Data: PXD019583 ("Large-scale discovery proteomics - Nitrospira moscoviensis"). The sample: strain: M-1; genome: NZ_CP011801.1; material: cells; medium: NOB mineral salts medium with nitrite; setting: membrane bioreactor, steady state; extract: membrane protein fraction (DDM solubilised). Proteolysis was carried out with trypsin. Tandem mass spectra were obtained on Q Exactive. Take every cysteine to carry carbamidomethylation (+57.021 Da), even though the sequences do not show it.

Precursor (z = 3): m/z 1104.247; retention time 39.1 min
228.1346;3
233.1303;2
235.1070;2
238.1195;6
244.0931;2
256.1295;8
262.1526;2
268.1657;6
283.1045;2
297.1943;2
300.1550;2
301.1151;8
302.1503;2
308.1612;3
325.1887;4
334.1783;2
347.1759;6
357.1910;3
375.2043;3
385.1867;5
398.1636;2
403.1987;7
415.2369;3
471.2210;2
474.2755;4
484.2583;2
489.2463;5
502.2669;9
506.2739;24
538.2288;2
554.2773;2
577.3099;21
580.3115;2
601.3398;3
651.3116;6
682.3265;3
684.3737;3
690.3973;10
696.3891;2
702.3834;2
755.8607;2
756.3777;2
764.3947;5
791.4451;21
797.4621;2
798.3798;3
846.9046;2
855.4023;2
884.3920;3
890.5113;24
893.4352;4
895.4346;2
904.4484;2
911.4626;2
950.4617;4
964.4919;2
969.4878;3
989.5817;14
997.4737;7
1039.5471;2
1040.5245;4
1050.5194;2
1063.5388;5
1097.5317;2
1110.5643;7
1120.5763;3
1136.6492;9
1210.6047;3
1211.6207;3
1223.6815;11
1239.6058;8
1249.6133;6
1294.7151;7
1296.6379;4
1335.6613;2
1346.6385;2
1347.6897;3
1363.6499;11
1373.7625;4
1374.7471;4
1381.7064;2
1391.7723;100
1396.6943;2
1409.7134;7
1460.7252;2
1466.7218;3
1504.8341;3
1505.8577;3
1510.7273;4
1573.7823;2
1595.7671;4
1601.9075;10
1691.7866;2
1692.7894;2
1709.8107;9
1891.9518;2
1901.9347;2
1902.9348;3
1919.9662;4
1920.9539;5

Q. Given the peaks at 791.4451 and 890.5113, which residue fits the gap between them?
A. The spacing comes out at 99.0662. That corresponds to valine (V), residue mass 99.0684.

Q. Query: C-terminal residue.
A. R (arginine).

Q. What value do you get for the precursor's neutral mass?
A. The expression (m/z − 1.00728) × 3 evaluates to 3309.719 Da.

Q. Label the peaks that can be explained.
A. y13+ (1391.7723), y4+ (506.2739), y8+ (890.5113), y7+ (791.4451), y5+ (577.3099), y9+ (989.5817), y11+ (1223.6815), y6+ (690.3973), y15+ (1601.9075), y10+ (1136.6492), b16+ (1709.8107), PASFV internal (502.2669), b11+ (1239.6058), PAS internal (256.1295), GEN internal (301.1151), PASF internal (403.1987), b13+ (1409.7134), b10+ (1110.5643), y12+ (1294.7151), b9+ (997.4737), b3+ (347.1759), PAS-H2O internal (238.1195), PSESHL internal (651.3116), y4-NH3+ (489.2463), b18+ 13C (1920.9539), b15+ (1595.7671), b18+ (1919.9662), NPL internal (325.1887), y13-H2O+ (1373.7625), y13-NH3+ (1374.7471), b12+ (1296.6379), b14+ (1466.7218), PASFVV internal (601.3398), b8+ (884.3920), y14+ (1504.8341), b15++ (798.3798), a9+ (969.4878), b18-NH3+ (1902.9348), GLG internal (228.1346), SFV internal (334.1783), GEN-H2O internal (283.1045), a13+ (1381.7064), PSESH internal (538.2288), b16-NH3+ (1692.7894), LEG internal (300.1550), SF internal (235.1070), b16-NH3++ (846.9046), a18+ (1891.9518), EN internal (244.0931), b17-NH3++ (895.4346), y13++ (696.3891), b18-H2O+ (1901.9347), b16++ (855.4023), b16-H2O+ (1691.7866)

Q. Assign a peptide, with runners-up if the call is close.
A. AQFPSESHLLEGLGENPLPASFVVTLAPSFR
Confidence: confident